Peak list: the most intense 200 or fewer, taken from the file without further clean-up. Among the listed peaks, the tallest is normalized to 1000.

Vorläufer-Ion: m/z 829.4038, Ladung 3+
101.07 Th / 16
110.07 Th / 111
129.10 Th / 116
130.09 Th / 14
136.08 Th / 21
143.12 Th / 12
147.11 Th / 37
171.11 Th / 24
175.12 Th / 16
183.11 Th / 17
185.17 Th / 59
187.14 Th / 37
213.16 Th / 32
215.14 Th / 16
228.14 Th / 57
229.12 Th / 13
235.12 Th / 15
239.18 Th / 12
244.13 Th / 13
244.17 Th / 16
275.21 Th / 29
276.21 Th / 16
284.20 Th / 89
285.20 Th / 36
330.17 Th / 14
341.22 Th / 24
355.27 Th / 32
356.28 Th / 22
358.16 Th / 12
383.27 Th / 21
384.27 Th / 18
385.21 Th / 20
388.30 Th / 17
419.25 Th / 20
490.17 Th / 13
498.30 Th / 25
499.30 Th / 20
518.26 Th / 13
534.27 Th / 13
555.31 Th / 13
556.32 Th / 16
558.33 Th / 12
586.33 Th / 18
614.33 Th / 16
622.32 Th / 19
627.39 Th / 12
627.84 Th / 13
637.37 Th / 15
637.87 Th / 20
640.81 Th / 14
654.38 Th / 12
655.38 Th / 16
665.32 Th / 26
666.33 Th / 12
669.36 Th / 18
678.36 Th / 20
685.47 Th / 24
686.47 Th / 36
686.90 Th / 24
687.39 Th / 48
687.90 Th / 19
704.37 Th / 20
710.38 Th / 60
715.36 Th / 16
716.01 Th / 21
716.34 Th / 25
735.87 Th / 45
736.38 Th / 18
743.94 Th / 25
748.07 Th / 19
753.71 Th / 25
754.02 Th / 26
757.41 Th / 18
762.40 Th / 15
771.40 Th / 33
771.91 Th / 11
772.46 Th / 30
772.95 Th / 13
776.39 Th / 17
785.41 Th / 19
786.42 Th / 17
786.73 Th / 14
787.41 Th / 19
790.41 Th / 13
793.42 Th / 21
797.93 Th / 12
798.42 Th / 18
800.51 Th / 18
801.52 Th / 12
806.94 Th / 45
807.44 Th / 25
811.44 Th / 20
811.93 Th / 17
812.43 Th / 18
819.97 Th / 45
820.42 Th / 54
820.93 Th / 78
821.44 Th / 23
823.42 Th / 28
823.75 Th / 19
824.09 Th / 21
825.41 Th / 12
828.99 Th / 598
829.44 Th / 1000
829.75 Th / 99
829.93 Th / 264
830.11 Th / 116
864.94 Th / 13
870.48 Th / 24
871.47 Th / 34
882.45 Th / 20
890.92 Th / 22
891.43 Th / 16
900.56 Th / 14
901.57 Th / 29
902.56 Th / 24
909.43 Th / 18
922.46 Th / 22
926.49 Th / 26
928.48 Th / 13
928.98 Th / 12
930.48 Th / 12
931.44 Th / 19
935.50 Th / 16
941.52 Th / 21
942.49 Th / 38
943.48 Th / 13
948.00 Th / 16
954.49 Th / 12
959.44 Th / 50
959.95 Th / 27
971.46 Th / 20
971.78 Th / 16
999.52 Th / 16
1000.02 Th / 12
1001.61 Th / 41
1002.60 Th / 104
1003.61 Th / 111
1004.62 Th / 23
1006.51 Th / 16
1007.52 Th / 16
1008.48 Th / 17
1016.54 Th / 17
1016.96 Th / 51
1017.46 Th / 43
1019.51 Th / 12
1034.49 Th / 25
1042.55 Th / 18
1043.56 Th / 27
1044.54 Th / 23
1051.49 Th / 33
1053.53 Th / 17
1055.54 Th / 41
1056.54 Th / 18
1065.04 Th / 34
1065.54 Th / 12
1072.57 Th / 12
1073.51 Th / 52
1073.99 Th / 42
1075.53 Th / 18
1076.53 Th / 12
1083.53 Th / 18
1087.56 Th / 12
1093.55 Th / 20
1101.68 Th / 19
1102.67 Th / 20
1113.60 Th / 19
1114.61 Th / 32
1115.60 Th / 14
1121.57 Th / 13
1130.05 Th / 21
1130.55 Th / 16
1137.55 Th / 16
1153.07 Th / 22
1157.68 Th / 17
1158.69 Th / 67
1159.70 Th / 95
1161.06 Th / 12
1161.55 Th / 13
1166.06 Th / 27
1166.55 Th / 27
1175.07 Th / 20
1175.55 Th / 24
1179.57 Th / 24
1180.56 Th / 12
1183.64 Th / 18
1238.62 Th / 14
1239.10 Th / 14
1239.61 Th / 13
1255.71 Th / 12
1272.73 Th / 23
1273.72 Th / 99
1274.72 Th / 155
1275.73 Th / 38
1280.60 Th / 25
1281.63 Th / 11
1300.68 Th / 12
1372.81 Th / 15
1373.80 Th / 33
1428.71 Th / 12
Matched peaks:
y1 +R: 175.12
y3 +IM: 419.25
y4 +D: 534.27
y5 +M: 665.32
y6 +K: 793.42
y7 +E: 922.46
y8 +E: 1051.49
y9 +Q: 1179.57
y10 +T: 1280.60
y10(2+): 640.81
y13(2+) +ASL: 776.39
y15(2+) +ND: 890.92
y16(2+) +H: 959.44
y17(2+) +D: 1016.96
y18(2+) +L: 1073.51
y19(2+) +I: 1130.05
b3 +GAV: 228.14
b4 +I: 341.22
b8: 820.42
b10 +DA: 1006.51
b11 +S: 1093.55
b19(2+): 1034.49
b11-H2O: 1075.53
a2: 101.07
a11: 1065.54
prec-H2O(3+): 823.42
imm(H): 110.07
y16(2+) 13C: 959.95
y17(2+) 13C: 1017.46
b11-H2O 13C: 1076.53
y19(2+) 13C: 1130.55
Ranked matches:
  GAVILDHNDASLTQEEKMDIMR | 0.90
Formula: C103H172N30O37S2
Precursor mass error: -1.8 ppm
Bond coverage: 18 of 21
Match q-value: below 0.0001
Precursor neutral mass: 2485.190 Da
Order not shown by the fragments: G1-V3, I20-M21

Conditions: The study covers Nitratidesulfovibrio vulgaris str. Hildenborough and Methanococcus maripaludis S2. Recorded for this sample: treatment: monoculture; material: whole cells; medium: CCMA medium, anaerobic, 37 °C; time: stationary phase. Protease used: trypsin. Instrument and fragmentation method: Orbitrap Exploris 480, HCD.